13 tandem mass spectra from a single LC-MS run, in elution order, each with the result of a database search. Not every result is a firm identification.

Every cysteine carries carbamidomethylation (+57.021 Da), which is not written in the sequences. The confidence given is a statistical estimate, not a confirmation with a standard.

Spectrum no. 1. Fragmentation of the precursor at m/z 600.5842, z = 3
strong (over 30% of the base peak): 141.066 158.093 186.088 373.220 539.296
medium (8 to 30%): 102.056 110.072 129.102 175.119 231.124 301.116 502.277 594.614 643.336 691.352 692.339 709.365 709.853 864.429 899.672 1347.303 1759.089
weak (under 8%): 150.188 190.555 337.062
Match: NADS(ph)EIKHSTPS(ph)PTR
Probability correct: 65%
Alternatives: NADSEIKHST(ph)PS(ph)PTR (15%); NADSEIKHS(ph)TPS(ph)PTR (5%)
The peaks do not settle the modification site.
Organism: Homo sapiens
Ions assigned for the leading candidate: 175.119 y1 +R, 373.220 y3 +PT, 186.088 b2 +NA, 301.116 b3 +D, 539.296 y5-H3PO4, 864.429 y8-H3PO4, 158.093 a2, 102.056 immonium E, 110.072 immonium H

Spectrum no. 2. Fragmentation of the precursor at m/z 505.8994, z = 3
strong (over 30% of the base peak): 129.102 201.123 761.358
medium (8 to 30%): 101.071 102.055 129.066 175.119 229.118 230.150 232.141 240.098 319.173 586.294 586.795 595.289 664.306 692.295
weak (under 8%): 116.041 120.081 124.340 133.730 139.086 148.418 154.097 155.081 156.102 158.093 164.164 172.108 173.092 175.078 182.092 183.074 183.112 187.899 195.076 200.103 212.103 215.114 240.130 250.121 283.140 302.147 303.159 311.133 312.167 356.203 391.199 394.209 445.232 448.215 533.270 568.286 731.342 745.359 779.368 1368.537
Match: VEQATKPS(ph)FESGR
Probability correct: 95%
Alternatives: none
Calculated monoisotopic mass: 1514.6766 Da
Matched intensity: 55%
Bond coverage: 6 of 12
Organism: Homo sapiens
Ions assigned: 175.119 y1 +R, 232.141 y2 +G, 319.173 y3 +S, 448.215 y4 +E, 595.289 y5 +F, 229.118 b2 +VE, 158.093 y1-NH3, 215.114 y2-NH3, 302.147 y3-NH3, 664.306 y6-H3PO4, 761.358 y7-H3PO4, 445.232 y8-H3PO4(2+), 201.123 a2, 155.081 int. AT-H2O, 172.108 int. QA-CO, 173.092 int. AT, 200.103 int. QA, 230.150 int. TK, 101.071 immonium Q, 102.055 immonium E, 120.081 immonium F

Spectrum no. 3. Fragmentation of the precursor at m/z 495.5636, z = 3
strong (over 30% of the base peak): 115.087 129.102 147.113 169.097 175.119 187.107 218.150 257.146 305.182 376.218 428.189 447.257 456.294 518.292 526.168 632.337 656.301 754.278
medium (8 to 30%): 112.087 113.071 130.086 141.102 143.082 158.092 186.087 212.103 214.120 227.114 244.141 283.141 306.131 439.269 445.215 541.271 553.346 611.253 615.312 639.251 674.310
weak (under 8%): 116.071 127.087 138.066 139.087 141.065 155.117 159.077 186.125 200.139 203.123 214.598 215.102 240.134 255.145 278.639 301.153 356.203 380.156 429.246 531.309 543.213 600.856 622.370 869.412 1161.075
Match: SRS(ph)DIDVNAAASAK
Probability correct: 98%
Alternatives: none
Calculated monoisotopic mass: 1483.6668 Da
Matched intensity: 73%
Bond coverage: 11 of 13
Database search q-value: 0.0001
Organism: Homo sapiens
Ions assigned: 147.113 y1 +K, 218.150 y2 +A, 305.182 y3 +S, 376.218 y4 +A, 447.257 y5 +A, 518.292 y6 +A, 632.337 y7 +N, 244.141 b2 +SR, 526.168 b4 +S(ph)D, 639.251 b5 +I, 754.278 b6 +D, 129.102 y1-H2O, 130.086 y1-NH3, 200.139 y2-H2O, 429.246 y5-H2O, 615.312 y7-NH3, 227.114 b2-NH3, 428.189 b4-H3PO4, 214.598 b4-H3PO4(2+), 541.271 b5-H3PO4, 656.301 b6-H3PO4, 869.412 b8-H3PO4, 611.253 a5, 115.087 int. AA-CO, 141.065 int. AS-H2O, 143.082 int. AA, 158.092 int. NA-CO, 159.077 int. AS, 186.087 int. NA, 186.125 int. VN-CO, 187.107 int. DV-CO, 214.120 int. VN, 215.102 int. DV, 301.153 int. AAAS, 112.087 immonium R-NH3

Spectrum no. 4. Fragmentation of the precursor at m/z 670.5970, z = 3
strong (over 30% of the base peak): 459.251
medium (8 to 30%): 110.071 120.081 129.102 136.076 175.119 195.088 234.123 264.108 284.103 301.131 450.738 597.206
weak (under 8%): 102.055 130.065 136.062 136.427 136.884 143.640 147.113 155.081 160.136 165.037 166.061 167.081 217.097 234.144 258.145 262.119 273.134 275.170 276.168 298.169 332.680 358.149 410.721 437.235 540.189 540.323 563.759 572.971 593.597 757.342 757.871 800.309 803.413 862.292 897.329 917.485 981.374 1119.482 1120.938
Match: YHGHS(ph)MSDPGVS(ph)YRTR
Probability correct: 60%
Alternatives: YHGHSMS(ph)DPGVS(ph)YRTR (30%)
The peaks do not settle the modification site.
Ions assigned for the leading candidate: 175.119 y1 +R, 276.168 y2 +T, 298.169 y4(2+) +YR, 301.131 b2 +YH, 358.149 b3 +G, 332.680 y5-H3PO4(2+), 410.721 y7-H3PO4(2+), 917.485 y8-H3PO4, 459.251 y8-H3PO4(2+), 897.329 b8-H3PO4, 273.134 a2, 155.081 int. PG, 195.088 int. HG, 110.071 immonium H, 136.076 immonium Y

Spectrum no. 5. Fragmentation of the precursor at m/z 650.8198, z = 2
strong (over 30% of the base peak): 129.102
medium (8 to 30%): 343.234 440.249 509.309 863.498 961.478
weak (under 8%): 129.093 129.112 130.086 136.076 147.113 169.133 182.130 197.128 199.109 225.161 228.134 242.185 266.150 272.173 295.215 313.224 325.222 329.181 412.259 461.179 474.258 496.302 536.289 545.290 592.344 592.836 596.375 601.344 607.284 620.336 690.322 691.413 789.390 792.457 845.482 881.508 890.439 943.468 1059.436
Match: LKATVT(ph)PS(ph)PVK
Probability correct: 98%
Alternatives: none
Calculated monoisotopic mass: 1299.6241 Da
Matched intensity: 68%
Bond coverage: 5 of 10
Organism: Homo sapiens
Ions assigned: 147.113 y1 +K, 343.234 y3 +PV, 607.284 y5 +PS(ph), 1059.436 y9, 242.185 b2 +LK, 313.224 b3 +A, 129.102 y1-H2O, 130.086 y1-NH3, 325.222 y3-H2O, 412.259 y4-H3PO4, 509.309 y5-H3PO4, 690.322 y6-H3PO4, 789.390 y7-H3PO4, 890.439 y8-H3PO4, 961.478 y9-H3PO4, 545.290 y10-H3PO4(2+), 225.161 b2-NH3, 295.215 b3-H2O, 596.375 b6-H3PO4, 461.179 int. PS(ph)PV

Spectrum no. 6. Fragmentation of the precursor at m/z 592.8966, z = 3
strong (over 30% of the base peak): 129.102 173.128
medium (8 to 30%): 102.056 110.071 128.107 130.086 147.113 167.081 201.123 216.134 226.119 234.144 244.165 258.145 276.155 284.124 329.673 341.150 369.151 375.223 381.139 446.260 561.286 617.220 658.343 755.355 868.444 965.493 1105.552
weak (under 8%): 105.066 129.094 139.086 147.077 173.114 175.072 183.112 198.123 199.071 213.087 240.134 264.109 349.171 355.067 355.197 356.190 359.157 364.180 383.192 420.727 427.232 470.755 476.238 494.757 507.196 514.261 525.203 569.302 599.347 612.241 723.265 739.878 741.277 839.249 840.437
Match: SSGHS(ph)SSELS(ph)PDAVEK
Probability correct: 40%
Alternatives: SSGHSS(ph)SELS(ph)PDAVEK (40%); SSGHSSS(ph)ELS(ph)PDAVEK (15%)
The peaks do not settle the modification site.
Organism: Homo sapiens
Ions assigned for the leading candidate: 147.113 y1 +K, 276.155 y2 +E, 375.223 y3 +V, 446.260 y4 +A, 561.286 y5 +D, 658.343 y6 +P, 329.673 y6(2+), 175.072 b2 +SS, 369.151 b4 +GH, 839.249 b8, 129.102 y1-H2O, 130.086 y1-NH3, 258.145 y2-H2O, 364.180 y7-H3PO4(2+), 840.437 y8-H3PO4, 420.727 y8-H3PO4(2+), 525.203 b6-H3PO4, 612.241 b7-H3PO4, 741.277 b8-H3PO4, 617.220 b12-H3PO4(2+), 147.077 a2, 284.124 int. PDA, 383.192 int. PDAV, 102.056 immonium E, 110.071 immonium H

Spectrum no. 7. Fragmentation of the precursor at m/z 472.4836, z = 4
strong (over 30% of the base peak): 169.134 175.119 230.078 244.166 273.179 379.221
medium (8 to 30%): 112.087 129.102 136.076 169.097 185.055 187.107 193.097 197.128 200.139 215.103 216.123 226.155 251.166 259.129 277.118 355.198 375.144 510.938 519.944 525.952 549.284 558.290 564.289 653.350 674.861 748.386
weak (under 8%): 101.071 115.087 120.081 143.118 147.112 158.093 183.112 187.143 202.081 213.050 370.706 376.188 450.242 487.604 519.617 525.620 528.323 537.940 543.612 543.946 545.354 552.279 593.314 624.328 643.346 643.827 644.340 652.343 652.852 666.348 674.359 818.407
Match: VDNLTYRTS(ph)PDTLRR
Probability correct: 60%
Alternatives: VDNLT(ph)YRTSPDTLRR (20%); VDNLTYRT(ph)SPDTLRR (5%)
The peaks do not settle the modification site.
Organism: Homo sapiens
Ions assigned for the leading candidate: 175.119 y1 +R, 545.354 y4 +TLR, 273.179 y4(2+), 379.221 y6(2+) +PD, 215.103 b2 +VD, 158.093 y1-NH3, 528.323 y4-NH3, 643.346 y5-NH3, 370.706 y6-NH3(2+), 674.359 y11-H3PO4(2+), 187.107 a2, 112.087 immonium R-NH3, 136.076 immonium Y

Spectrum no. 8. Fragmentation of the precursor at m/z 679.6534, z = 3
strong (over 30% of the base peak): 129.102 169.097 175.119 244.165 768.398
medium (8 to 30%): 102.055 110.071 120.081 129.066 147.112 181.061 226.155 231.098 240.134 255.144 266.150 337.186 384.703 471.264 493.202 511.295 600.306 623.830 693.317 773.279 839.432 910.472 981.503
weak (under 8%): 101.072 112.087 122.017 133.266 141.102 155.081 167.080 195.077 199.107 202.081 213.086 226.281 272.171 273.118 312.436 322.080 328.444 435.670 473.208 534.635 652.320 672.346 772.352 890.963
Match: GPS(ph)PSSPTPPAAAAPAEQAPR
Probability correct: 55%
Alternatives: GPSPSS(ph)PTPPAAAAPAEQAPR (25%); GPSPSSPT(ph)PPAAAAPAEQAPR (10%); GPSPS(ph)SPTPPAAAAPAEQAPR (5%)
The peaks do not settle the modification site.
Organism: Homo sapiens
Ions assigned for the leading candidate: 175.119 y1 +R, 272.171 y2 +P, 471.264 y4 +QA, 600.306 y5 +E, 768.398 y7 +PA, 384.703 y7(2+), 839.432 y8 +A, 910.472 y9 +A, 981.503 y10 +A, 623.830 y13(2+) +PPA, 155.081 b2 +GP, 322.080 b3 +S(ph), 255.144 y2-NH3, 693.317 b8-H3PO4, 773.279 b8-H2O, 240.134 int. PAA, 266.150 int. PPA, 337.186 int. PPAA, 101.072 immonium Q, 102.055 immonium E, 112.087 immonium R-NH3

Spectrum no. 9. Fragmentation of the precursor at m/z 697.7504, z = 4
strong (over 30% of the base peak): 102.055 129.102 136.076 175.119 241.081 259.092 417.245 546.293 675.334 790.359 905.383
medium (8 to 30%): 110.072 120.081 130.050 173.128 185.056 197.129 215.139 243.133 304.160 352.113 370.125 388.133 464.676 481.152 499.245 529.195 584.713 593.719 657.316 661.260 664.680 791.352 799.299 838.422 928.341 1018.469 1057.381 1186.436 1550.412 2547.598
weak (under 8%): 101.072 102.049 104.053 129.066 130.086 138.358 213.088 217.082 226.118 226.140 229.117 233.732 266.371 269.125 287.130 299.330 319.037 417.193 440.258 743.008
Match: EEEEEEEGS(ph)IMNGSTAEDEEQT(ph)R
Probability correct: 30%
Alternatives: EEEEEEEGSIMNGS(ph)TAEDEEQT(ph)R (15%); EEEEEEEGSIMNGST(ph)AEDEEQT(ph)R (10%)
The peaks do not settle the modification site.
Ions assigned for the leading candidate: 175.119 y1 +R, 1057.381 y8, 529.195 y8(2+), 259.092 b2 +EE, 388.133 b3 +E, 241.081 b2-H2O, 370.125 b3-H2O, 102.055 a1, 101.072 immonium Q, 104.053 immonium M

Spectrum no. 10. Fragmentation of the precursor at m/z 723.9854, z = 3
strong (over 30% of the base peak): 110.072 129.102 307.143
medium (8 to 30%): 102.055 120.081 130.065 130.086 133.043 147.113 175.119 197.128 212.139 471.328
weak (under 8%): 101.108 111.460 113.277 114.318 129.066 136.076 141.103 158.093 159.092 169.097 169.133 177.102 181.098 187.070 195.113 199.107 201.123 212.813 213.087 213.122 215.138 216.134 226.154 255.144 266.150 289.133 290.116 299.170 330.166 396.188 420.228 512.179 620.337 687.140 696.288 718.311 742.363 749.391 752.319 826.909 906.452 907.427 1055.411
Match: KTS(ph)DANETEDHLESLICK
Probability correct: 50%
Alternatives: KT(ph)SDANETEDHLESLICK (30%); KTSDANET(ph)EDHLESLICK (10%)
The peaks do not settle the modification site.
Organism: Homo sapiens
Ions assigned for the leading candidate: 147.113 y1 +K, 307.143 y2 +C, 420.228 y3 +I, 620.337 y5 +SL, 749.391 y6 +E, 512.179 b4, 129.102 y1-H2O, 130.086 y1-NH3, 289.133 y2-H2O, 290.116 y2-NH3, 212.139 b2-H2O, 213.122 b2-NH3, 299.170 b3-H3PO4, 101.108 a1, 718.311 parent-NH3(3+), 330.166 int. LES, 102.055 immonium E, 110.072 immonium H, 133.043 immonium C(cam)

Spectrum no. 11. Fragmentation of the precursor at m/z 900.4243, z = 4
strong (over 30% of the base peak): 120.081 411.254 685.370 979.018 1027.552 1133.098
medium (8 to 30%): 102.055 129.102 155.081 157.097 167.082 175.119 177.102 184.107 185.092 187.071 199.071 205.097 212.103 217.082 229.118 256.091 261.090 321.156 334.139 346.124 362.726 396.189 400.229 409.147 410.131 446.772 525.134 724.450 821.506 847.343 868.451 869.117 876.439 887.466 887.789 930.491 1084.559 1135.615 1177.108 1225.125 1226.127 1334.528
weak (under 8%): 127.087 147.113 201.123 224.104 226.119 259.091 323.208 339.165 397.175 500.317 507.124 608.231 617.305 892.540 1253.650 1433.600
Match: QNS(ph)DPTSEGPGPSPNPPAWVRPDNEAPPKVPQR
Probability correct: 95%
Alternatives: none
Calculated monoisotopic mass: 3597.6638 Da
Matched intensity: 65%
Bond coverage: 16 of 32
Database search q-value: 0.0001
Organism: Homo sapiens
Ions assigned: 175.119 y1 +R, 400.229 y3 +PQ, 724.450 y6 +PKV, 362.726 y6(2+), 821.506 y7 +P, 411.254 y7(2+), 892.540 y8 +A, 446.772 y8(2+), 1135.615 y10 +NE, 930.491 y16(2+), 979.018 y17(2+) +P, 1027.552 y18(2+) +P, 685.370 y18(3+), 1084.559 y19(2+) +N, 1133.098 y20(2+) +P, 1225.125 y22(2+) +PS, 1253.650 y23(2+) +G, 868.451 y24(3+) +P, 887.466 y25(3+) +G, 525.134 b4, 617.305 y11-NH3(2+), 507.124 b4-H2O, 127.087 int. GP-CO, 155.081 int. GP, 157.097 int. PS-CO, 167.082 int. PS-H2O, 184.107 int. PN-CO, 185.092 int. PS, 187.071 int. EG, 199.071 int. SE-H2O, 212.103 int. PN, 217.082 int. SE, 226.119 int. PQ, 323.208 int. PPK, 339.165 int. PGPS, 396.189 int. PSPN, 102.055 immonium E

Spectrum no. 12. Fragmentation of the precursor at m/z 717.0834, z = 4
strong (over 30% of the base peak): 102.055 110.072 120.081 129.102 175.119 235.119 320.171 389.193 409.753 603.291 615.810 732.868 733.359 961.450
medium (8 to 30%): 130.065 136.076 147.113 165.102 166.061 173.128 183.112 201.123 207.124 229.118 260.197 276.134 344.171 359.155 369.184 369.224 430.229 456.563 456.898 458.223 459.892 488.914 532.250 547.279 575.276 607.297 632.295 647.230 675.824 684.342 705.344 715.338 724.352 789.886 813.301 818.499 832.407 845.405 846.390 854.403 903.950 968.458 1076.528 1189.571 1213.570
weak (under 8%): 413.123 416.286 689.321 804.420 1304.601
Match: RYS(ph)WGTVEVENPHHCDFLNLRR
Probability correct: 99%
Alternatives: none
Calculated monoisotopic mass: 2864.2966 Da
Matched intensity: 69%
Bond coverage: 11 of 21
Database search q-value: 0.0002
Organism: Homo sapiens
Ions assigned: 175.119 y1 +R, 818.499 y6, 409.753 y6(2+), 547.279 y8(2+) +CD, 615.810 y9(2+) +H, 684.342 y10(2+) +H, 456.563 y10(3+), 732.868 y11(2+) +P, 488.914 y11(3+), 789.886 y12(2+) +N, 854.403 y13(2+) +E, 903.950 y14(2+) +V, 968.458 y15(2+) +E, 320.171 b2 +RY, 1076.528 y8-NH3, 607.297 y9-NH3(2+), 675.824 y10-NH3(2+), 724.352 y11-NH3(2+), 845.405 y13-H2O(2+), 389.193 b3-H3PO4, 575.276 b4-H3PO4, 632.295 b5-H3PO4, 813.301 b6-H2O, 832.407 b7-H3PO4, 961.450 b8-H3PO4, 1189.571 b10-H3PO4, 173.128 int. TV-CO, 183.112 int. TV-H2O, 201.123 int. TV, 207.124 int. PH-CO, 229.118 int. VE, 235.119 int. PH, 413.123 int. HCD, 102.055 immonium E, 110.072 immonium H, 120.081 immonium F, 136.076 immonium Y

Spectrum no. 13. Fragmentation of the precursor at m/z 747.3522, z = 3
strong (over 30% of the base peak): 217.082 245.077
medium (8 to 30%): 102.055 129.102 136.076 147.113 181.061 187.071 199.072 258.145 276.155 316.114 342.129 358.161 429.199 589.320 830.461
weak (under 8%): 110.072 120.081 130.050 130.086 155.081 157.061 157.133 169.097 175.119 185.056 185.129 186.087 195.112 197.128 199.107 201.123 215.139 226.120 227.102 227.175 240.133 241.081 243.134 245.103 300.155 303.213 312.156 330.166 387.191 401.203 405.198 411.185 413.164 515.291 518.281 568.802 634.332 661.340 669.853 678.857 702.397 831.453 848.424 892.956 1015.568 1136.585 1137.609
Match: DELADEIANSS(ph)GKGALALEEK
Probability correct: 50%
Alternatives: DELADEIANS(ph)SGKGALALEEK (45%)
The peaks do not settle the modification site.
Organism: Homo sapiens
Ions assigned for the leading candidate: 147.113 y1 +K, 276.155 y2 +E, 405.198 y3 +E, 518.281 y4 +L, 589.320 y5 +A, 702.397 y6 +L, 830.461 y8 +GA, 1015.568 y10 +GK, 245.077 b2 +DE, 358.161 b3 +L, 429.199 b4 +A, 129.102 y1-H2O, 130.086 y1-NH3, 258.145 y2-H2O, 387.191 y3-H2O, 678.857 y14-H3PO4(2+), 892.956 y18-H3PO4(2+), 411.185 b4-H2O, 217.082 a2, 330.166 a3, 401.203 a4, 157.133 int. LA-CO, 185.129 int. LA, 186.087 int. AN, 187.071 int. AD, 215.139 int. EL-CO, 243.134 int. EL, 300.155 int. LAD, 316.114 int. ADE, 102.055 immonium E

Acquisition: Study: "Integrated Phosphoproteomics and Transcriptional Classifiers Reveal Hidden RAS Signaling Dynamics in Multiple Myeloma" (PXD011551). The analysed material came from Homo sapiens. Sample conditions: health: multiple myeloma; strain: MM.1S; extract: phosphopeptide enrichment (Fe3+-IMAC). The protein sample was treated with trypsin for digestion. MS/MS on Q Exactive Plus, fragmentation by HCD.